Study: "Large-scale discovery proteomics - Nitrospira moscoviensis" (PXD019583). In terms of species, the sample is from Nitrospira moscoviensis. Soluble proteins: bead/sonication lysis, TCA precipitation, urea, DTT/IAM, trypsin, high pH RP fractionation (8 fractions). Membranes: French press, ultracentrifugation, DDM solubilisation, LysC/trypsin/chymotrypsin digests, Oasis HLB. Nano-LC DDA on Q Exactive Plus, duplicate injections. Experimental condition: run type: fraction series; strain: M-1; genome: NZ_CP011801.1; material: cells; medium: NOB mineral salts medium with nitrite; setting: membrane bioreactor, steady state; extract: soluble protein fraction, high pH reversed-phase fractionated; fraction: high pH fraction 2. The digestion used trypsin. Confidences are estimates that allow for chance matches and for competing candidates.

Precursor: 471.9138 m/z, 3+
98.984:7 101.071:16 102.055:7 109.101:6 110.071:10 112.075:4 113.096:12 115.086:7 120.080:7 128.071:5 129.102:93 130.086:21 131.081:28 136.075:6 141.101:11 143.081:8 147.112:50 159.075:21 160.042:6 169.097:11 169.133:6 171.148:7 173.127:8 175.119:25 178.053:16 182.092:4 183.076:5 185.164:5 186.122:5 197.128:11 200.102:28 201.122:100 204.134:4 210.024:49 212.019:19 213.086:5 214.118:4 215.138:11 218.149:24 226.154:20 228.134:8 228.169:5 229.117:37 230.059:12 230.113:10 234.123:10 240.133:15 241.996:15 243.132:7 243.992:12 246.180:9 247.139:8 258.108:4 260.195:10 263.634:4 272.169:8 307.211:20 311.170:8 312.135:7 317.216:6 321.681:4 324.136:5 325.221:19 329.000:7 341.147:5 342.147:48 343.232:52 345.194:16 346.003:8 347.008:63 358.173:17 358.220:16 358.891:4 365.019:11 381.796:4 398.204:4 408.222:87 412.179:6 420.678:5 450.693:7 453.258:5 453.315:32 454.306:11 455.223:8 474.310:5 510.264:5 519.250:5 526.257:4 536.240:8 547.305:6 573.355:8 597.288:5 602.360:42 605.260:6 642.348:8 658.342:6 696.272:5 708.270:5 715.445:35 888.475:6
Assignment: SAAQPAAAAQETVKA (confidence 0.99)
Mods: none
Molecular formula: C59H100N18O22
Calculated monoisotopic mass: 1412.7260 Da
Error: -4.5 ppm
Matched intensity: 17%
Cleavages seen: 8 of 14
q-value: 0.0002
Protein's organism: Nitrospira moscoviensis
What each peak is: 101.071 imm(Q), 102.055 imm(E), 131.081 a2, 159.075 b2, 201.122 y2-17, 218.149 y2, 230.113 b3, 317.216 y3, 341.147 b4-17, 358.173 b4, 455.223 b5, 526.257 b6, 547.305 y5, 658.342 y6-17, 888.475 y9